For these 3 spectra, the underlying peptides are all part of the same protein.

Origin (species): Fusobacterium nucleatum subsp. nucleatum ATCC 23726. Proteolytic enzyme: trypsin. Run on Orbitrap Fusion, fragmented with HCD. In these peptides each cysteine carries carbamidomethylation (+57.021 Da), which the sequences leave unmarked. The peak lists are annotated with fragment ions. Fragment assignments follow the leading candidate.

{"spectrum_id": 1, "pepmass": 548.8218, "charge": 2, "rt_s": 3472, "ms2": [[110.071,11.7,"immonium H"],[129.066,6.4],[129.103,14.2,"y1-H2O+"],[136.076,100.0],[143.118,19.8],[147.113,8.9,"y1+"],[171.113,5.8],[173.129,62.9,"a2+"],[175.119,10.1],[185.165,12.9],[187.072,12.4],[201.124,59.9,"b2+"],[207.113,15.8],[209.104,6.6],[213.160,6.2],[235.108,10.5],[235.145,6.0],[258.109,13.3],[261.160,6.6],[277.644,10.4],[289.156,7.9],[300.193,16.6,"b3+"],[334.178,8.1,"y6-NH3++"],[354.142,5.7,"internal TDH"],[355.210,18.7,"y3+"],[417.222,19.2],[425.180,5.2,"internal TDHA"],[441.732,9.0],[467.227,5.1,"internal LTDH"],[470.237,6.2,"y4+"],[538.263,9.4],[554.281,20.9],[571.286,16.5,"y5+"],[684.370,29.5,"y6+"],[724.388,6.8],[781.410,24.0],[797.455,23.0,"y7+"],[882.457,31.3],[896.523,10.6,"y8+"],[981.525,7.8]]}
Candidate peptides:
#1 SLVILTDHAK, near certain, 99%
Likely co-fragmented peptide: GLYAAGEVTGGIHGANR, 3+, precursor 548.28. Ions: b2+ 171.113, y1+ 175.119, y4+ 417.222, y5+ 554.281, y7+ 724.388, y8+ 781.410, y9+ 882.457, y10+ 981.525

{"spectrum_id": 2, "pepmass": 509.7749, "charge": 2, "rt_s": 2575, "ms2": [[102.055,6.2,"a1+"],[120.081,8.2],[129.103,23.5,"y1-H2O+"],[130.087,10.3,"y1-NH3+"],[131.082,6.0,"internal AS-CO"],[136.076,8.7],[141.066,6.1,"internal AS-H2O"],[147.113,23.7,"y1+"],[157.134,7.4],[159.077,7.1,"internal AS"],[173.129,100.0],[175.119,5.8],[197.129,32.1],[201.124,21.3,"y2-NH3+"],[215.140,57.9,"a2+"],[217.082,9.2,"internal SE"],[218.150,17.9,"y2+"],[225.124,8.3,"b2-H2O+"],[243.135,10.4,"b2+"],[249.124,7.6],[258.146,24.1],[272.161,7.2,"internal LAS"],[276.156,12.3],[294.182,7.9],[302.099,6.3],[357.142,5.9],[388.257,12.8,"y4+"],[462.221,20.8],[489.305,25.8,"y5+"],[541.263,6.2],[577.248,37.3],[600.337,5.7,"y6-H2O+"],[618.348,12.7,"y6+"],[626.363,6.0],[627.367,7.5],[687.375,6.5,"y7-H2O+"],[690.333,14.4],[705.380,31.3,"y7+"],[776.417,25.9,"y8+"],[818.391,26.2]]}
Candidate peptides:
#1 ELASETGLAK, near certain, 99%

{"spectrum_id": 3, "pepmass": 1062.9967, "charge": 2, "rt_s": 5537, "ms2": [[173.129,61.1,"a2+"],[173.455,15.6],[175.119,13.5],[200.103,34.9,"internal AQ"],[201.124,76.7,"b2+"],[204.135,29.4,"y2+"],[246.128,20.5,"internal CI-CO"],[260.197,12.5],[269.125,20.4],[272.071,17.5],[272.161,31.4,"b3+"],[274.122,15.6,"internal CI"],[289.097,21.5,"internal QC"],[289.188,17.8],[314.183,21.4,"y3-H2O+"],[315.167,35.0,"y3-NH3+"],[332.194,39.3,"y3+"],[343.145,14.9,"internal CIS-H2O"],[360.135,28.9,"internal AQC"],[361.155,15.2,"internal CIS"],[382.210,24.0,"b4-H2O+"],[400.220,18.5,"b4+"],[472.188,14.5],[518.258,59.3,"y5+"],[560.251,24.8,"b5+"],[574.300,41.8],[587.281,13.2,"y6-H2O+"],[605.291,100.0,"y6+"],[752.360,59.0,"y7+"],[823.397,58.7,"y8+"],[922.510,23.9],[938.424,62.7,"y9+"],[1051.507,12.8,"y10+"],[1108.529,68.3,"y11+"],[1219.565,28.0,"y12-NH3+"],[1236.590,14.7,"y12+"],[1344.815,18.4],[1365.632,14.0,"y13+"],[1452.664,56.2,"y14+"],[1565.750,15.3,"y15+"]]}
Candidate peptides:
#1 SLAQCISEQGIDAFSGEQGK, near certain, 99%

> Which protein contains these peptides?
Transcriptional regulator, MarR family (HMPREF0397_1266, D5RDI1).

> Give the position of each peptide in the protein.
SLAQCISEQGIDAFSGEQGK (19-38), ELASETGLAK (53-62), SLVILTDHAK (90-99).

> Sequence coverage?
A total of 40 of 160 residues (25%).